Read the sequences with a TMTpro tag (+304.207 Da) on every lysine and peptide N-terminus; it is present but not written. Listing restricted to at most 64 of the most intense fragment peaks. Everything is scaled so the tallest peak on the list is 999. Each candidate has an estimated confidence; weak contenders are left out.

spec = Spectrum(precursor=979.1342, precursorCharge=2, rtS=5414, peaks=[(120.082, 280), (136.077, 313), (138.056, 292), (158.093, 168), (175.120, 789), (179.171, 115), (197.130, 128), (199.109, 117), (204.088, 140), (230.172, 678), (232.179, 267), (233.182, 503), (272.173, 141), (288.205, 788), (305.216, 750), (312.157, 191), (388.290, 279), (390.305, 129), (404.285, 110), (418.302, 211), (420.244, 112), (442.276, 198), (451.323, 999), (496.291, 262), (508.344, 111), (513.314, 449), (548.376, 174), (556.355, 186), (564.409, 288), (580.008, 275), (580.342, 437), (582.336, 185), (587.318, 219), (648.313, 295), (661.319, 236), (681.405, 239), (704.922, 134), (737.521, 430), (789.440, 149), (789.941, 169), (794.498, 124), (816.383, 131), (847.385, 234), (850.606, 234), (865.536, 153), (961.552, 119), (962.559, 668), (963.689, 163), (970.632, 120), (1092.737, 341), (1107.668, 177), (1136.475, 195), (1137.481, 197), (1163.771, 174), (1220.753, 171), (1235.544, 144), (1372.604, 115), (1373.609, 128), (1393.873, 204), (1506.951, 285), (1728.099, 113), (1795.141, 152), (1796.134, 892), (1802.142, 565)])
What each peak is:
451.323  y1 +K
564.409  y2 +L
794.498  y4 +TE
865.536  y5 +A
1107.668  y7 +LE
1220.753  y8 +L
737.521  b1 +K
850.606  b2 +L
963.689  b3 +L
1092.737  b4 +E
1163.771  b5 +A
1393.873  b7 +TE
1506.951  b8 +L
970.632  parent-NH3²⁺
305.216  whole tag
Best hit: KLLEATELK (confident)
Error: +5.0 ppm | Backbone bonds with an ion: 7 of 8 | Taxon: Mus musculus | Observed mass: 1956.254 Da | Order not fixed by the main ion series: T6-E7

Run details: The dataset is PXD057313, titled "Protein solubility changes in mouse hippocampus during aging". The biological material was derived from Mus musculus. Sample details: run type: fraction series; material: hippocampus; fraction: 15. The peptides result from digestion with trypsin. Setup: Orbitrap Exploris 480, HCD.